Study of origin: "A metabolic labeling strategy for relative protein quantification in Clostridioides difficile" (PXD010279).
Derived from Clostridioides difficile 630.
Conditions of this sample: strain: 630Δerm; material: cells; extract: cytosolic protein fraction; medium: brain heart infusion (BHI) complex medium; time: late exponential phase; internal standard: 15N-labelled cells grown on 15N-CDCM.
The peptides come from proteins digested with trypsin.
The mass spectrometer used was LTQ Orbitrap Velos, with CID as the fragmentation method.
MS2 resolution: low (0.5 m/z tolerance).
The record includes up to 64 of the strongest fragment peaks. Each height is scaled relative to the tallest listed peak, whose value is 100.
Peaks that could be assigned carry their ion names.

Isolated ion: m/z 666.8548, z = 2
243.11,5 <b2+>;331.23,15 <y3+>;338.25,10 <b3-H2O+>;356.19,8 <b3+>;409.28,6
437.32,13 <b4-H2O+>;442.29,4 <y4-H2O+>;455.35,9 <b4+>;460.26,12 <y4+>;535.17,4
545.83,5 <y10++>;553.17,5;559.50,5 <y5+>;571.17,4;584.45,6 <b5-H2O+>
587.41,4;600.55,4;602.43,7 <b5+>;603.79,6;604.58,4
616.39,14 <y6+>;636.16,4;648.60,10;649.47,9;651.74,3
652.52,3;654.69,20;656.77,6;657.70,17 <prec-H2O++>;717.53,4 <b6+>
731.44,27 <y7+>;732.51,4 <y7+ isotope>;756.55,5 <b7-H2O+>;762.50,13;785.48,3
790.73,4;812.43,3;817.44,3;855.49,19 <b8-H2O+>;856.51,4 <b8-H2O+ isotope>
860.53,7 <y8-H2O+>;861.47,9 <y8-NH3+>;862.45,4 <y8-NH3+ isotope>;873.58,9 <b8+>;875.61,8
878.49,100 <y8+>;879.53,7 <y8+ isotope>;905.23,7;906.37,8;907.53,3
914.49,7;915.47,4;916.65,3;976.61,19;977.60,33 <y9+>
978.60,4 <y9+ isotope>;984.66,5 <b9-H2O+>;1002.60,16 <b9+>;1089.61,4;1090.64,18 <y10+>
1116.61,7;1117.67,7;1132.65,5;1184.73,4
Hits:
* ELLVFDGVEPSK (confidence 0.99)
Share of listed intensity explained: 66%
From protein: Glycosyl transferase (CD630_00190, Q18CA1)
Residues: 188-199
Taxon: Clostridioides difficile
Observed mass: 1331.695 Da
Order not fixed by the main ion series: E1-L2, P10-K12